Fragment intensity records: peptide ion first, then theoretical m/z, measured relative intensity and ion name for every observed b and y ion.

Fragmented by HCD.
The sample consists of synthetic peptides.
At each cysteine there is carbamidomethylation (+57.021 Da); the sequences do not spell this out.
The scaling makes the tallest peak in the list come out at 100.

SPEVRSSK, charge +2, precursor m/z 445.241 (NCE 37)
x 147.113 | i 19 | id y(1)
x 185.092 | i 20 | id b(2)
x 234.145 | i 4 | id y(2)
x 314.135 | i 8 | id b(3)
x 321.177 | i 5 | id y(3)
x 328.672 | i 6 | id b(6)²⁺
x 372.188 | i 5 | id b(7)²⁺
x 401.725 | i 86 | id y(7)²⁺
x 477.278 | i 13 | id y(4)
x 569.304 | i 5 | id b(5)
x 576.346 | i 66 | id y(5)
x 656.336 | i 9 | id b(6)
x 705.389 | i 100 | id y(6)
x 802.442 | i 19 | id y(7)

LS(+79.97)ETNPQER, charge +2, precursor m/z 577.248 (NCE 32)
x 175.119 | i 9 | id y(1)
x 265.140 | i 4 | id y(4)²⁺
x 281.090 | i 6 | id b(2)
x 304.162 | i 5 | id y(2)
x 322.162 | i 2 | id y(5)²⁺
x 372.685 | i 2 | id y(6)²⁺
x 432.220 | i 3 | id y(3)
x 529.273 | i 100 | id y(4)
x 643.316 | i 33 | id y(5)
x 744.363 | i 39 | id y(6)
x 873.406 | i 16 | id y(7)
x 1040.404 | i 6 | id y(8)

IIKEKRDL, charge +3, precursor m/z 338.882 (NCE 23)
x 227.175 | i 2 | id b(2)
x 394.735 | i 51 | id y(6)²⁺
x 442.272 | i 4 | id b(7)²⁺
x 451.277 | i 100 | id y(7)²⁺
x 531.325 | i 4 | id y(4)
x 660.367 | i 16 | id y(5)
x 788.462 | i 3 | id y(6)

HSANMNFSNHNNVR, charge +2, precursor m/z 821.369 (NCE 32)
x 175.119 | i 21 | id y(1)
x 225.098 | i 100 | id b(2)
x 274.187 | i 6 | id y(2)
x 296.135 | i 12 | id b(3)
x 388.230 | i 9 | id y(3)
x 410.178 | i 22 | id b(4)
x 502.273 | i 21 | id y(4)
x 541.219 | i 16 | id b(5)
x 616.783 | i 5 | id y(10)²⁺
x 639.332 | i 21 | id y(5)
x 655.262 | i 12 | id b(6)
x 673.805 | i 7 | id y(11)²⁺
x 684.779 | i 4 | id b(12)²⁺
x 709.323 | i 13 | id y(12)²⁺
x 734.313 | i 5 | id b(13)²⁺
x 752.839 | i 40 | id y(13)²⁺
x 753.375 | i 24 | id y(6)
x 802.330 | i 9 | id b(7)
x 840.407 | i 49 | id y(7)
x 889.362 | i 5 | id b(8)
x 987.476 | i 38 | id y(8)
x 1003.405 | i 4 | id b(9)
x 1101.518 | i 57 | id y(9)
x 1140.464 | i 6 | id b(10)
x 1232.559 | i 37 | id y(10)
x 1346.602 | i 48 | id y(11)
x 1417.639 | i 67 | id y(12)
x 1467.618 | i 3 | id b(13)
x 1504.671 | i 50 | id y(13)

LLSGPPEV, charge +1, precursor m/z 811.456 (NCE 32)
x 118.086 | i 1 | id y(1)
x 227.175 | i 3 | id b(2)
x 314.207 | i 1 | id b(3)
x 344.182 | i 25 | id y(3)
x 371.229 | i 1 | id b(4)
x 441.234 | i 100 | id y(4)
x 468.282 | i 2 | id b(5)
x 498.256 | i 10 | id y(5)
x 585.288 | i 3 | id y(6)
x 694.377 | i 4 | id b(7)

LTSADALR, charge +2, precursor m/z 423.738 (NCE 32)
x 175.119 | i 20 | id y(1)
x 215.139 | i 12 | id b(2)
x 288.203 | i 3 | id y(2)
x 359.240 | i 35 | id y(3)
x 474.267 | i 19 | id y(4)
x 545.304 | i 19 | id y(5)
x 632.336 | i 100 | id y(6)
x 733.384 | i 43 | id y(7)

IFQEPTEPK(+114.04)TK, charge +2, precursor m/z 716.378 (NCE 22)
x 147.113 | i 2 | id y(1)
x 248.160 | i 1 | id y(2)
x 261.160 | i 10 | id b(2)
x 389.218 | i 25 | id b(3)
x 457.751 | i 4 | id y(7)²⁺
x 518.261 | i 37 | id b(4)
x 586.301 | i 31 | id y(9)²⁺
x 587.351 | i 21 | id y(4)
x 615.314 | i 1 | id b(5)
x 659.836 | i 15 | id y(10)²⁺
x 817.441 | i 4 | id y(6)
x 845.404 | i 8 | id b(7)
x 914.494 | i 100 | id y(7)
x 1043.537 | i 27 | id y(8)
x 1171.595 | i 11 | id y(9)
x 1184.595 | i 2 | id b(9)
x 1285.642 | i 2 | id b(10)

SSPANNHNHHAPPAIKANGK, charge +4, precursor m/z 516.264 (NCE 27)
x 175.071 | i 22 | id b(2)
x 315.700 | i 1 | id y(6)²⁺
x 368.549 | i 3 | id y(11)³⁺
x 389.214 | i 3 | id y(4)
x 399.745 | i 1 | id y(8)²⁺
x 414.235 | i 2 | id y(12)³⁺
x 448.272 | i 27 | id y(9)²⁺
x 483.790 | i 4 | id y(10)²⁺
x 497.936 | i 2 | id y(14)³⁺
x 515.915 | i 9 | id b(15)³⁺
x 517.309 | i 4 | id y(5)
x 535.950 | i 1 | id y(15)³⁺
x 552.320 | i 4 | id y(11)²⁺
x 573.964 | i 10 | id y(16)³⁺
x 597.643 | i 11 | id y(17)³⁺
x 629.994 | i 100 | id y(18)³⁺
x 659.005 | i 2 | id y(19)³⁺
x 746.400 | i 1 | id y(14)²⁺
x 798.483 | i 3 | id y(8)
x 895.536 | i 10 | id y(9)
x 966.573 | i 1 | id y(10)

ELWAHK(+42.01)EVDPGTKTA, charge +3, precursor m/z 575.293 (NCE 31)
x 191.103 | i 3 | id y(2)
x 243.134 | i 8 | id b(2)
x 287.663 | i 49 | id y(6)²⁺
x 319.198 | i 8 | id y(3)
x 345.177 | i 5 | id y(7)²⁺
x 420.245 | i 4 | id y(4)
x 477.267 | i 13 | id y(5)
x 574.320 | i 100 | id y(6)
x 612.815 | i 6 | id y(11)²⁺
x 648.333 | i 5 | id y(12)²⁺
x 689.346 | i 12 | id y(7)
x 741.373 | i 11 | id y(13)²⁺
x 788.415 | i 3 | id y(8)
x 797.915 | i 1 | id y(14)²⁺
x 807.415 | i 3 | id b(6)
x 936.457 | i 7 | id b(7)
x 1035.526 | i 3 | id b(8)
x 1087.563 | i 2 | id y(10)
x 1150.553 | i 7 | id b(9)

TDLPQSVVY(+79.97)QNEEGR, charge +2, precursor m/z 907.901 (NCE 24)
x 217.082 | i 2 | id b(2)
x 232.140 | i 2 | id y(2)
x 330.166 | i 2 | id b(3)
x 361.183 | i 2 | id y(3)
x 427.219 | i 1 | id b(4)
x 555.277 | i 3 | id b(5)
x 604.269 | i 3 | id y(5)
x 642.309 | i 2 | id b(6)
x 732.327 | i 4 | id y(6)
x 741.378 | i 5 | id b(7)
x 743.322 | i 100 | id y(12)²⁺
x 799.864 | i 15 | id y(13)²⁺
x 840.446 | i 4 | id b(8)
x 975.357 | i 14 | id y(7)
x 1074.425 | i 21 | id y(8)
x 1083.476 | i 1 | id b(9)
x 1173.494 | i 6 | id y(9)
x 1260.526 | i 10 | id y(10)
x 1388.584 | i 1 | id y(11)
x 1485.637 | i 4 | id y(12)

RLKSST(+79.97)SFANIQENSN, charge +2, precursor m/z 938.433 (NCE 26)
x 133.061 | i 3 | id y(1)
x 220.093 | i 12 | id y(2)
x 270.192 | i 9 | id b(2)
x 334.136 | i 20 | id y(3)
x 398.287 | i 20 | id b(3)
x 463.178 | i 24 | id y(4)
x 485.319 | i 8 | id b(4)
x 572.352 | i 6 | id b(5)
x 586.777 | i 6 | id b(10)²⁺
x 591.237 | i 54 | id y(5)
x 643.319 | i 13 | id b(11)²⁺
x 704.321 | i 16 | id y(6)
x 707.348 | i 29 | id b(12)²⁺
x 753.365 | i 20 | id b(6)
x 771.869 | i 43 | id b(13)²⁺
x 818.364 | i 13 | id y(7)
x 828.891 | i 65 | id b(14)²⁺
x 840.398 | i 18 | id b(7)
x 872.407 | i 100 | id b(15)²⁺
x 987.466 | i 25 | id b(8)
x 1036.469 | i 9 | id y(9)
x 1058.503 | i 30 | id b(9)
x 1123.501 | i 22 | id y(10)
x 1172.546 | i 30 | id b(10)
x 1285.630 | i 74 | id b(11)
x 1413.689 | i 32 | id b(12)
x 1542.731 | i 15 | id b(13)

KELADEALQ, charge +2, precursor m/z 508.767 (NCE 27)
x 147.076 | i 100 | id y(1)
x 258.145 | i 1 | id b(2)
x 260.160 | i 20 | id y(2)
x 331.198 | i 2 | id y(3)
x 371.229 | i 4 | id b(3)
x 379.190 | i 4 | id b(7)²⁺
x 435.732 | i 1 | id b(8)²⁺
x 442.266 | i 4 | id b(4)
x 557.293 | i 4 | id b(5)
x 686.336 | i 7 | id b(6)
x 757.373 | i 35 | id b(7)
x 870.457 | i 52 | id b(8)

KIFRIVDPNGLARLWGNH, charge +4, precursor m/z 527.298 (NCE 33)
x 156.077 | i 100 | id y(1)
x 242.186 | i 4 | id b(2)
x 270.120 | i 6 | id y(2)
x 273.182 | i 3 | id b(4)²⁺
x 327.141 | i 10 | id y(3)
x 329.724 | i 2 | id b(5)²⁺
x 379.258 | i 4 | id b(6)²⁺
x 412.220 | i 22 | id y(11)³⁺
x 427.225 | i 5 | id y(7)²⁺
x 436.771 | i 34 | id b(7)²⁺
x 450.562 | i 1 | id y(12)³⁺
x 483.767 | i 3 | id y(8)²⁺
x 485.298 | i 2 | id b(8)²⁺
x 512.278 | i 19 | id y(9)²⁺
x 513.220 | i 5 | id y(4)
x 542.319 | i 1 | id b(9)²⁺
x 569.299 | i 13 | id y(10)²⁺
x 570.830 | i 2 | id b(10)²⁺
x 573.313 | i 3 | id y(15)³⁺
x 613.025 | i 1 | id b(16)³⁺
x 617.826 | i 62 | id y(11)²⁺
x 622.336 | i 51 | id y(16)³⁺
x 626.305 | i 2 | id y(5)
x 627.372 | i 1 | id b(11)²⁺
x 651.039 | i 2 | id b(17)³⁺
x 660.031 | i 51 | id y(17)³⁺
x 675.339 | i 5 | id y(12)²⁺
x 757.508 | i 2 | id b(6)
x 782.406 | i 2 | id y(6)
x 853.443 | i 3 | id y(7)
x 872.535 | i 8 | id b(7)
x 919.033 | i 3 | id b(16)²⁺
x 966.527 | i 2 | id y(8)
x 1023.548 | i 2 | id y(9)

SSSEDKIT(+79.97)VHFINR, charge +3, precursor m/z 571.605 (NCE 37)
x 175.071 | i 30 | id b(2)
x 175.119 | i 25 | id y(1)
x 289.162 | i 15 | id y(2)
x 343.690 | i 32 | id y(5)²⁺
x 393.224 | i 4 | id y(6)²⁺
x 402.246 | i 36 | id y(3)
x 549.314 | i 100 | id y(4)
x 686.373 | i 67 | id y(5)
x 747.352 | i 5 | id b(7)
x 785.442 | i 29 | id y(6)